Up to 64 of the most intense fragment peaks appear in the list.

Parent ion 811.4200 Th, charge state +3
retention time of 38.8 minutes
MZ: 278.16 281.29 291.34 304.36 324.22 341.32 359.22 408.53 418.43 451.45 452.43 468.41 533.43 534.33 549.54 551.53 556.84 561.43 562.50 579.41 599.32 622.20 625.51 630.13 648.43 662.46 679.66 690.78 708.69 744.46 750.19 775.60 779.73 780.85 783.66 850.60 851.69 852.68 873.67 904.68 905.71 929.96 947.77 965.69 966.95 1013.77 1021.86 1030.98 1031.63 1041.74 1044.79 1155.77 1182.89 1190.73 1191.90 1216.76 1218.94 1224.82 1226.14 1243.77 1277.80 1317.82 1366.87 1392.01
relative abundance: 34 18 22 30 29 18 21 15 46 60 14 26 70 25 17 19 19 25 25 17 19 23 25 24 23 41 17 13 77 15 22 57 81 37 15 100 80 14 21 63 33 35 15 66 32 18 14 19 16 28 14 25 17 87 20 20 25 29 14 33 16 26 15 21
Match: [+304.2054]-IDEIEHNSPQDAAEQK[+304.2054] [0.99]
Mods: an iTRAQ 8-plex tag on the N-terminus and an iTRAQ 8-plex tag on K16
Monoisotopic mass: 2431.2441 Da
Precursor error: -2.4 ppm
Intensity explained: 53%
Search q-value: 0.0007
Residues whose order the peaks leave open: P9-Q10
Assignments:
451.45  y1
579.41  y2
708.69  y3
779.73  y4
850.60  y5
965.69  y6
1190.73  y8
1277.80  y9
418.43  b1
533.43  b2
662.46  b3
775.60  b4
904.68  b5
1041.74  b6
1155.77  b7
622.20  b8^2+
561.43  y2-18
562.50  y2-17
452.43  y1 iso1
534.33  b2 iso1
780.85  y4 iso1
905.71  b5 iso1
1191.90  y8 iso1

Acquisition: Derived from Rattus rattus. Sample conditions: material: INS-1E insulinoma cells; strain: INS-1E. Proteins were digested with trypsin. The spectra come from LTQ Orbitrap Velos, and fragmentation was by CID. MS2 resolution: low (0.5 m/z tolerance).